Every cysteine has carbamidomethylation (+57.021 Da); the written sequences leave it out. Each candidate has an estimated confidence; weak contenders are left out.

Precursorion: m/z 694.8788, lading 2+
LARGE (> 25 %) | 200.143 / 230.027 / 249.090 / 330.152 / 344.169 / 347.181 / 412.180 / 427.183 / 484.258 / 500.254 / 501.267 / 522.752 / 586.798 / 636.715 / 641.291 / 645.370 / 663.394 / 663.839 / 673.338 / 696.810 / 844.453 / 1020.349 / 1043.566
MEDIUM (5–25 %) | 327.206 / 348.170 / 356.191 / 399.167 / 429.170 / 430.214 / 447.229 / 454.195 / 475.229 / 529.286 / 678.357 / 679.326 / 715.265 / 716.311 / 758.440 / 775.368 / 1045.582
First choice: VVM[Oxidation]TVAQADLPTK
Conf.: 0.60
Next best: none found
Observed mass: 1387.743 Da
Assigned peaks: y3-H2O = 327.206; b4 = 447.229; y11-H2O++ = 586.798; y10 = 1043.566

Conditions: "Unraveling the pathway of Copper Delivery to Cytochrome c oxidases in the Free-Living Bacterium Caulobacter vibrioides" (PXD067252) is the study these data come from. The sample material stems from Caulobacter vibrioides NA1000. Experimental condition: strain: NA1000; material: whole cells. Protein digestion was performed with trypsin. Note that the instrument was timsTOF Pro.